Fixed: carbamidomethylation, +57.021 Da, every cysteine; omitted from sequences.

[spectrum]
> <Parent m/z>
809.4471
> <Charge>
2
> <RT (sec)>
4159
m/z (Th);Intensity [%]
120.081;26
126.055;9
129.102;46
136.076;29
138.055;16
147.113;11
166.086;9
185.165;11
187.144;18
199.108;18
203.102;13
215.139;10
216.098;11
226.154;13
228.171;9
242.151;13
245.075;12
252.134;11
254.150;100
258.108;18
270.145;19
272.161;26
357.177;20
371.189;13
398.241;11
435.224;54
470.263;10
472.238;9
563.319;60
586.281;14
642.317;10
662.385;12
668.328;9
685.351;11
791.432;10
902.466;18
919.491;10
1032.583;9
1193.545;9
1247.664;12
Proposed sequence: GTLVNTLQEVKPTAF (confidence 99%)
Mods: none | Molecular formula: C73H120N18O23 | Calculated mass: 1616.8774 Da | Precursor error: +1.4 ppm | Explained intensity: 70% | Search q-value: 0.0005 | Neutral mass: 1616.880 Da | Specificity: one end was not made by the enzyme | Residues whose order the peaks leave open: G1-L3, N5-L7, P12-A14
What each peak is:
- 120.081: immonium F
- 166.086: y1
- 187.144: int TL-CO
- 199.108: int PT
- 215.139: int TL
- 216.098: int NT
- 226.154: int KP
- 228.171: int VK
- 242.151: int LQ
- 252.134: int PTA-H2O
- 254.150: b3-H2O
- 258.108: int QE
- 270.145: int PTA
- 272.161: b3
- 357.177: int QEV
- 398.241: int KPTA
- 435.224: y4
- 470.263: int LQEV
- 472.238: int TLQE
- 563.319: y5
- 662.385: y6
- 791.432: y7
- 902.466: y8-NH3
- 919.491: y8
- 1247.664: y11

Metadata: The sample material stems from Ovis aries. Experimental condition: strain: hair sheep. Digestion enzyme: trypsin. Data acquired on Q Exactive Plus.